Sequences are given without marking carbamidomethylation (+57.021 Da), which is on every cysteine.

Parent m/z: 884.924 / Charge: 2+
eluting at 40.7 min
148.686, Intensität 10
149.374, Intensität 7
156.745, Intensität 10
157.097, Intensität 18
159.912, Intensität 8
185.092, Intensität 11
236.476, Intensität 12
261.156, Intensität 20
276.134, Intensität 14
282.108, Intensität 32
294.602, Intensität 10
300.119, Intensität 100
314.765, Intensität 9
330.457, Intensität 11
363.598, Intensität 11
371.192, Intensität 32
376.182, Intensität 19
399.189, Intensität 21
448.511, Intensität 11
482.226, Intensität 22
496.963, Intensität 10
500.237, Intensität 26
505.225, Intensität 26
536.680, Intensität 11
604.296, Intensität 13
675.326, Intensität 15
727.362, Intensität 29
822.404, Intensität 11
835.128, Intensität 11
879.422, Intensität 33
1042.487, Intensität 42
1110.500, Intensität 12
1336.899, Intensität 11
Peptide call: (+26)-ASDVTNLYGFAVEDNK
Confidence: fairly confident
Calculated monoisotopic mass: 1767.8315 Da
Explained intensity: 76%
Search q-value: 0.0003
Organism: Flavobacterium johnsoniae
Neutral mass: 1767.833 Da
Order taken from the database: A1-S2, N6-L7, N15-K16
Interpreted peaks:
157.097 → a2
185.092 → b2
261.156 → y2
276.134 → internal-GFA
282.108 → b3-H2O
300.119 → b3
371.192 → a4
376.182 → y3
399.189 → b4
482.226 → b5-H2O
500.237 → b5
505.225 → y4
604.296 → y5
675.326 → y6
727.362 → b7
822.404 → y7
879.422 → y8
1042.487 → y9

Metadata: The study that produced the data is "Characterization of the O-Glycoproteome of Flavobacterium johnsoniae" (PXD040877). Source species: Flavobacterium johnsoniae UW101. Recorded for this sample: strain: UW101; extract: SDS-PAGE gel bands, trypsin digest. The proteins were cleaved with trypsin. Acquired on Orbitrap Fusion Lumos.